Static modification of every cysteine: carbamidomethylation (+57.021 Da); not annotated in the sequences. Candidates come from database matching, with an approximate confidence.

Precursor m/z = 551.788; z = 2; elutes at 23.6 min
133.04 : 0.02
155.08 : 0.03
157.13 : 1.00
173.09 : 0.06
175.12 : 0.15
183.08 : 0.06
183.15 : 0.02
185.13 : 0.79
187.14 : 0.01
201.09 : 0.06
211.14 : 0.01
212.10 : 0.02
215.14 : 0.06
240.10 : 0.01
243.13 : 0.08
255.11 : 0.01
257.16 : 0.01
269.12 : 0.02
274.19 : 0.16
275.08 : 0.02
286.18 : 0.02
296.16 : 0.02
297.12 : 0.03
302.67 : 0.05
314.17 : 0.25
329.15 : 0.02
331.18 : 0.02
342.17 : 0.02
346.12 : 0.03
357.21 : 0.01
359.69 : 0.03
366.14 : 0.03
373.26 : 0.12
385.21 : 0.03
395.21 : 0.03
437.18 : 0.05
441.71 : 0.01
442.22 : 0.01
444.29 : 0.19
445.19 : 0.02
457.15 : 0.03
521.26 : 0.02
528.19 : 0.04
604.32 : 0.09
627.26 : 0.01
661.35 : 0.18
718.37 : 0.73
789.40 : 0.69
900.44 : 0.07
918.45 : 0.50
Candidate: ALEAGGCAVVR - very strong, 99%
Monoisotopic mass: 1101.5601 Da | Share of listed intensity explained: 93% | Observed mass: 1101.561 Da
Marked peaks:
| m/z | ion |
|---|---|
| 157.13 | a2 |
| 185.13 | b2 |
| 718.37 | y7 |
| 789.40 | y8 |
| 918.45 | y9 |
| 314.17 | b3 |
| 444.29 | y4 |
| 661.35 | y6 |
| 274.19 | y2 |
| 175.12 | y1 |
| 373.26 | y3 |
| 604.32 | y5 |
| 243.13 | internal-LE |
| 900.44 | y9-H2O |
| 201.09 | internal-EA |
| 173.09 | internal-EA-CO |
| 215.14 | internal-LE-CO |
| 183.08 | internal-EA-H2O |
| 302.67 | y5^2 |
| 359.69 | y7^2 |
| 385.21 | b4 |
| 395.21 | y8^2 |
| 346.12 | internal-AGGC |
| 275.08 | internal-GGC |
| 286.18 | a3 |
| 331.18 | y6^2 |
| 133.04 | imm C(cam) |
| 296.16 | b3-H2O |
| 257.16 | y2-NH3 |
| 357.21 | a4 |

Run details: The sample: run type: standard. The peptide ions were fragmented by HCD. No biological sample was used; the peptides were synthesised.